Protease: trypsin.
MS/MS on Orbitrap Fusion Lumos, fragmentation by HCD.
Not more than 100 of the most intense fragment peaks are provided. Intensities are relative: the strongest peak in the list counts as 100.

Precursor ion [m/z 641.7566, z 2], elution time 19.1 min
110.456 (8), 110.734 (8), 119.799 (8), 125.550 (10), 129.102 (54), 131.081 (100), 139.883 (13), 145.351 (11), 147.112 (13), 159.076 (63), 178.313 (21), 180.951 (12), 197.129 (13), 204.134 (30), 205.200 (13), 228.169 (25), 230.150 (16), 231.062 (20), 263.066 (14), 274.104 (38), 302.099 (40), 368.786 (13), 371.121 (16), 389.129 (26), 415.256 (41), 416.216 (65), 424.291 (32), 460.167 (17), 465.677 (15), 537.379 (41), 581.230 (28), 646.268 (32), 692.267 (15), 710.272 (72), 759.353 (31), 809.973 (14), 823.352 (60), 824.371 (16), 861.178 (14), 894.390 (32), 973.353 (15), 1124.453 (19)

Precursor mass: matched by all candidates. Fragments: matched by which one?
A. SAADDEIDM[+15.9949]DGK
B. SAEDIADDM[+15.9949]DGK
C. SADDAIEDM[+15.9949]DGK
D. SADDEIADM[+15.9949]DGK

Choice C (SADDAIEDM[+15.9949]DGK). Matching the b and y ions to the spectrum gives 7 for A, 5 for B, 11 for C and 8 for D.

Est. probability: 99%
Labelled peaks:
129.102 → y1-H2O
131.081 → a2
147.112 → y1
159.076 → b2
204.134 → y2
231.062 → internal DD
274.104 → b3
302.099 → internal ADD
371.121 → b4-H2O
389.129 → b4
460.167 → b5
581.230 → y5
646.268 → y6-CH4SO
692.267 → y6-H2O
710.272 → y6
759.353 → y7-CH4SO
823.352 → y7
894.390 → y8
1124.453 → y10